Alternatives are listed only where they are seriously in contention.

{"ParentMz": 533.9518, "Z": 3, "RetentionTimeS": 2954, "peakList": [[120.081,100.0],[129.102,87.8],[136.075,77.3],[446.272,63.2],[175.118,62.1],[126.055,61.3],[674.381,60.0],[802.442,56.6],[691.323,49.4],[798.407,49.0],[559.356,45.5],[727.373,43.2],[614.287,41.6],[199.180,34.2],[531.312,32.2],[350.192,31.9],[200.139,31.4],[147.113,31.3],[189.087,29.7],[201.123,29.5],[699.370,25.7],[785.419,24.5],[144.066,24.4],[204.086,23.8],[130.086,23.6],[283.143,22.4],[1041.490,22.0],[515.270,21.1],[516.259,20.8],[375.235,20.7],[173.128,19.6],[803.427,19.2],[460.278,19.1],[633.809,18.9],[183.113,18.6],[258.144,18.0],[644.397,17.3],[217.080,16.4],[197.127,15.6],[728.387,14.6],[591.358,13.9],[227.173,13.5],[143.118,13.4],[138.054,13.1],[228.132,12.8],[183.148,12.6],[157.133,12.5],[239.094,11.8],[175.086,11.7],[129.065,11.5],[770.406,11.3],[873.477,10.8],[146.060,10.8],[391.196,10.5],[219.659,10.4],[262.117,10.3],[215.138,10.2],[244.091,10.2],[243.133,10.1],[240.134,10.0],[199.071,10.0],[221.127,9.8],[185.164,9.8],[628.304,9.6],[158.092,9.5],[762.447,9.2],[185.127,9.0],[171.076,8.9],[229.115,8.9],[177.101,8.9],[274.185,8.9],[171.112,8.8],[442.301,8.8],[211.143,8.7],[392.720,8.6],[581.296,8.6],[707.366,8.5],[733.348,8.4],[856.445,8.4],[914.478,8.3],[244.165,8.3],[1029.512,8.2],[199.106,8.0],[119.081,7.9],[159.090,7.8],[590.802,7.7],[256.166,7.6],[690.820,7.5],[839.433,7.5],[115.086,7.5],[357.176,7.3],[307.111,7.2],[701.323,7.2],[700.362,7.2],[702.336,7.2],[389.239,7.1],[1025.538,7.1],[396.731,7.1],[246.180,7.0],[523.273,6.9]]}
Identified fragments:
- y1-NH3, 158.092
- y1, 175.118
- a2, 201.123
- b2, 229.115
- y2, 274.185
- internal QDL, 357.176
- y3, 375.235
- b7-NH3^2, 391.196
- y7-H2O^2, 392.720
- y4, 446.272
- y5, 559.356
- b5, 614.287
- y6, 674.381
- b6, 727.373
- y7-NH3, 785.419
- b7, 798.407
- y7, 802.442
- y8-NH3, 856.445
- y8, 873.477
- b9, 1041.490
Plausible peptides:
#1 VERDNLAQDLATVR	secure, 99%
Modifications: none | Calculated mass: 1598.8376 Da | Precursor mass error: -2.5 ppm | Cleavages seen: 10 of 13 | Protein: Glial fibrillary acidic protein (GFAP, P14136) | Location: 139-152 | Measured neutral mass: 1598.834 Da | Termini: one end was not made by the enzyme | Order taken from the database: V1-E2, R3-N5

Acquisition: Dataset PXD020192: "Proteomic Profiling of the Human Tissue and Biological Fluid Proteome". The sample derives from Homo sapiens. Digestion was done with trypsin. For these measurements the instrument was Q Exactive HF and fragmentation was done by HCD.